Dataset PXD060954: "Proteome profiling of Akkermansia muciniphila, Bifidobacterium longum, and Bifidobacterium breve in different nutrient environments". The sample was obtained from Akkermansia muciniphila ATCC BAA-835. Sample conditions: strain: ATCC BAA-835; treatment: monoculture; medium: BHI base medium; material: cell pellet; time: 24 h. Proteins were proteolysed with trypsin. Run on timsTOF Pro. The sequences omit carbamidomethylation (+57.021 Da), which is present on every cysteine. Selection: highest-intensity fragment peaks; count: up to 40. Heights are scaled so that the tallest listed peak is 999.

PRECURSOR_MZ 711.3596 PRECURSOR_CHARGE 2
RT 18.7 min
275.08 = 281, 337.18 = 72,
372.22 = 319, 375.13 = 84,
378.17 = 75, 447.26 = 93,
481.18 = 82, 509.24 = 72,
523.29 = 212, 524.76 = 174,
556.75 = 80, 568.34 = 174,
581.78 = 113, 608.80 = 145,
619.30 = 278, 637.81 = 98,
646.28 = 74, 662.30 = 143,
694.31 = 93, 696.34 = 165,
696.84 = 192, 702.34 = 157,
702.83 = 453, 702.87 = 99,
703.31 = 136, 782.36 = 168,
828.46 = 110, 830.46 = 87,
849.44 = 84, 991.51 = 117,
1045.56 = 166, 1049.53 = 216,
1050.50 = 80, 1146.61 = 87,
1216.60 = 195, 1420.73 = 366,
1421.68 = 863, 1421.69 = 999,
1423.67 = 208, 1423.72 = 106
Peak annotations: 372.22 [y3 +PQK], 568.34 [y5 +PV], 828.46 [y7 +M[Oxidation]L], 991.51 [y8 +Y], 619.30 [y10^2 +MD], 1050.50 [b9]
Interpretation: AIMDYM[Oxidation]LPVPQK (90%)
Formula: C64H104N14O18S2 | Calculated monoisotopic mass: 1420.7094 Da | Mass error: -3.4 ppm | Protein match: 1,4-alpha-glucan branching enzyme (Amuc_1751, B2UML3) | Observed mass: 1420.705 Da | Stretches of unproven order: A1-I2, M3-D4, M6-L7, P8-V9, P10-K12